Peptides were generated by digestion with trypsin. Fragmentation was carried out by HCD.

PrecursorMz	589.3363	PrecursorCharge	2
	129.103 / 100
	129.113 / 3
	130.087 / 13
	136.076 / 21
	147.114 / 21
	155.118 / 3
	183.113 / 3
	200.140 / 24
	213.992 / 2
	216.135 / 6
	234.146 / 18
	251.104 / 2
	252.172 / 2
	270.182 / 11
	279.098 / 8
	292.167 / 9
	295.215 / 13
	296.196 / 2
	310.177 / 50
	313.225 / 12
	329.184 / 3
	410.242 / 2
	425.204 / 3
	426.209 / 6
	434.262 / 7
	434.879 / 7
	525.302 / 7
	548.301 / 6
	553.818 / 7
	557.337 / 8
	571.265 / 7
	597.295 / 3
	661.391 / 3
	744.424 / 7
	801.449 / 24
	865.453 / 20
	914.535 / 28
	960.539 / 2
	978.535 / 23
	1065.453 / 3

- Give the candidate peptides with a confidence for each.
  #1 AKLGM[Oxidation]LNTVSK (0.99)

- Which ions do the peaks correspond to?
  129.103 is y1-H2O | 130.087 is y1-NH3 | 147.114 is y1 | 183.113 is b2-NH3 | 200.140 is b2 | 216.135 is y2-H2O | 234.146 is y2 | 295.215 is b3-H2O | 296.196 is b3-NH3 | 313.225 is b3 | 329.184 is internal LNT | 434.262 is y4 | 548.301 is y5 | 553.818 is y10(2+) | 557.337 is prec-CH4SO(2+) | 661.391 is y6 | 744.424 is y7-CH4SO | 801.449 is y8-CH4SO | 865.453 is y8 | 914.535 is y9-CH4SO | 978.535 is y9

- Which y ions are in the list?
  y1, y2, y4, y5, y6, y8, y9 and y10.

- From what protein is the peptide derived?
  Endophilin-A3 (SH3GL3, Q99963), residues 66 to 76.